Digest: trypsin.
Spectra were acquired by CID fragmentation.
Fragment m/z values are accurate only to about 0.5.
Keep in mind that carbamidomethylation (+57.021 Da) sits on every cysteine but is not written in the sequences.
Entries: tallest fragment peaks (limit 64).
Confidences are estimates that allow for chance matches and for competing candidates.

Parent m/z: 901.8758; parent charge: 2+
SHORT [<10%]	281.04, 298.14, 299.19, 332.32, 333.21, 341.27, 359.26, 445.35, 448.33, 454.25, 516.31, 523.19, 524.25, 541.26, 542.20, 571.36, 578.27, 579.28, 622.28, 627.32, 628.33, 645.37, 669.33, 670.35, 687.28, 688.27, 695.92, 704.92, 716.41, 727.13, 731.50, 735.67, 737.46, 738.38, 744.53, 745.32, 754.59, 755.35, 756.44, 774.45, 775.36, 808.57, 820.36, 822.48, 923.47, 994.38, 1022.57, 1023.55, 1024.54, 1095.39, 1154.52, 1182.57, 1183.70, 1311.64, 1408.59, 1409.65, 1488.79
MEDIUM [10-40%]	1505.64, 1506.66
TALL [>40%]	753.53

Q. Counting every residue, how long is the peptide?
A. It has 16 residues.

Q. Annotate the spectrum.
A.
298.14: b2
704.92: y13^2
744.53: y14-H2O^2
753.53: y14^2
923.47: y8
994.38: y9
1182.57: y11
1183.70: y11 isotope
1408.59: y13
1409.65: y13 isotope
1505.64: y14
1506.66: y14 isotope

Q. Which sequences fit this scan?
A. {"CHPPESTAMNTEDSAR": 0.99}